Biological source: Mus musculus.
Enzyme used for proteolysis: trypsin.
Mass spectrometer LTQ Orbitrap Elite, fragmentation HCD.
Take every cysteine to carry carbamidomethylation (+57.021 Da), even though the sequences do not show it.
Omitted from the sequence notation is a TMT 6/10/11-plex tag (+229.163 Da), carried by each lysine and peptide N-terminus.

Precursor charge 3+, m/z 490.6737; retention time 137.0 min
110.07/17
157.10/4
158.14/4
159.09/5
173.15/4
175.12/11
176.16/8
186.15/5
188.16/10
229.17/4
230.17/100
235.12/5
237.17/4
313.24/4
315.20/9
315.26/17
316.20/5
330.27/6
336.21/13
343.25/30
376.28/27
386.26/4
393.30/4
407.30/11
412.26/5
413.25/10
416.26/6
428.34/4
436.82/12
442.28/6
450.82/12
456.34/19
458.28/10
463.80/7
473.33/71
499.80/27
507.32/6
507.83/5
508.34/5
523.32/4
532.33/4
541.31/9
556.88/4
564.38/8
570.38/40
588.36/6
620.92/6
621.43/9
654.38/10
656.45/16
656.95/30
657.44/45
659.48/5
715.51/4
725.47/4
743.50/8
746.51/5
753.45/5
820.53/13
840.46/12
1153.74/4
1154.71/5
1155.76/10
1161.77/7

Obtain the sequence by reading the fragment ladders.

Precursor at m/z 490.6737 and 3+, hence neutral mass 1468.999 Da.

The y ladder begins at 19.018 (water plus a proton) and is read from the C-terminus:
y1 376.28: +357.26 = K(+229.16)
y2 473.33: +97.05 = P
y3 570.38: +97.05 = P
Spacing between the final y ion and MH+: 899.63 = residues not identified by this step

b-ion series, N-terminus onward, starting at 1.007 (a proton):
b1 343.25: +342.24 = L/I with the terminal +229.16
b2 456.34: +113.09 = L/I

Between the cleavages of b 456.34 and y 570.38, by the precursor mass: 444.29 = a gap consistent with K(+229.16) + S

Sequence with mass gaps: LL[gap 444.29]PPK. Read L as L or I.

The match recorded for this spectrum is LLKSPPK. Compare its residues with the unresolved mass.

- K[TMT6plex]S: calculated 444.290, observed 444.29
Total: 1468.995 Da calculated, 1468.999 Da from the precursor.

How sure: 99%
Peak identities: 230.17: whole tag; 473.33: y2; 570.38: y3; 343.25: b1; 376.28: y1; 456.34: b2; 315.26: a1; 450.82: b4²⁺; 407.30: b3²⁺; 564.38: y6²⁺; 237.17: y2²⁺; 428.34: a2